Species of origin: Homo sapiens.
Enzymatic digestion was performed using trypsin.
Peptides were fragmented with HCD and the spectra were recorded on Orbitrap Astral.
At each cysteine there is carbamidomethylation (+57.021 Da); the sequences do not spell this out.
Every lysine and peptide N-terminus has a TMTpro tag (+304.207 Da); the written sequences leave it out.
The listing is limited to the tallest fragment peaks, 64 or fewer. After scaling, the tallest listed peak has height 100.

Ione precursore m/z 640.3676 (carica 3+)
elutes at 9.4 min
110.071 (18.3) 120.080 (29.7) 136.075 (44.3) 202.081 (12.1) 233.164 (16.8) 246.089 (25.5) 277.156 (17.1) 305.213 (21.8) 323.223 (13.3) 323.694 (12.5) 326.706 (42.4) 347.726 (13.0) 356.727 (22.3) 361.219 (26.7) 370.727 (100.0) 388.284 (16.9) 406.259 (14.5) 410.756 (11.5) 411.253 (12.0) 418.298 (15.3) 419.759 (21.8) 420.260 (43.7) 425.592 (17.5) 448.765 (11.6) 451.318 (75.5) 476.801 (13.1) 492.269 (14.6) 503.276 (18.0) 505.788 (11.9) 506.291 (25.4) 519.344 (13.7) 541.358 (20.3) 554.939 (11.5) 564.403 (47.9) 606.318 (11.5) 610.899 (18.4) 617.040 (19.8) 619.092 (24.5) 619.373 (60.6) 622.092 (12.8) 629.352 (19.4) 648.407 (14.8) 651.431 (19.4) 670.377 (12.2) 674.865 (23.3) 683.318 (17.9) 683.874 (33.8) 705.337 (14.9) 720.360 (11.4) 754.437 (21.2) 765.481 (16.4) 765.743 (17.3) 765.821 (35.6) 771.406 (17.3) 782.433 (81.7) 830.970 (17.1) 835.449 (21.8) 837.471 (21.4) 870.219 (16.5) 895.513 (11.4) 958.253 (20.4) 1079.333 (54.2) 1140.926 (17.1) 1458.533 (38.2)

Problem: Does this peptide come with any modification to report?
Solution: None to report.

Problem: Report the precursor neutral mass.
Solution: 1918.081 Da, which is the difference m/z − 1.00728 multiplied by 3.

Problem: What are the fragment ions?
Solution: 136.075: immonium Y, 305.213: whole tag, 448.765: y5^2, 451.318: y1, 506.291: b2, 564.403: y2, 619.373: b3, 651.431: y3, 754.437: a4, 765.481: y4, 782.433: b4, 895.513: b5

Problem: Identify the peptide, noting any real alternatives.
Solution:
1. NSLYLQMNSLK, probability 99%

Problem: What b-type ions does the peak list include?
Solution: b2, b3, b4 and b5.